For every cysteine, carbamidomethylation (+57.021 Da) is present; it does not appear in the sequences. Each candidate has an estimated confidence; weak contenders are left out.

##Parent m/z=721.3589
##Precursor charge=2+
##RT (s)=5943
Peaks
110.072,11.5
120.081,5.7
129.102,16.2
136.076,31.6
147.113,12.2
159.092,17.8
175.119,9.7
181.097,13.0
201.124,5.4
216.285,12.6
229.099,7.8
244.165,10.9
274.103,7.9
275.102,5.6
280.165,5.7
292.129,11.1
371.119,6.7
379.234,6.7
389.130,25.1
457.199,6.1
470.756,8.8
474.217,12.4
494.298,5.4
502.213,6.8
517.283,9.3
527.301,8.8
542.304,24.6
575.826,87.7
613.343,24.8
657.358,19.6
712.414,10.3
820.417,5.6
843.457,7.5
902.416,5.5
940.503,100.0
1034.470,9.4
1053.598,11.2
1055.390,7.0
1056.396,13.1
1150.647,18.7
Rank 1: SGEDLPMVAPGNVR
How sure: almost certain, 99%
PTMs: none
Elemental formula: C60H100N18O21S
Mass error: +0.1 ppm
Matched intensity: 44%
Backbone bonds with an ion: 8 of 13
From protein: Neuronal cell adhesion molecule (NRCAM, Q92823)
Position in protein: 840-853
Organism: Homo sapiens
Measured neutral mass: 1440.703 Da
Specificity: one end was not made by the enzyme
Residues whose order the peaks leave open: S1-E3, P10-V13
What each peak is: 175.119 y1+; 542.304 y5+; 613.343 y6+; 712.414 y7+; 843.457 y8+; 940.503 y9+; 470.756 y9++; 1053.598 y10+; 527.301 y10++; 274.103 b3+; 389.130 b4+; 502.213 b5+; 371.119 b4-H2O+; 474.217 a5+; 229.099 internal PM

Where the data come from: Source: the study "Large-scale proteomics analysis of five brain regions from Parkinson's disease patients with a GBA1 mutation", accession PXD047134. The sample material stems from Homo sapiens. The protease here was trypsin. Instrument: Q Exactive HF (fragmentation by HCD).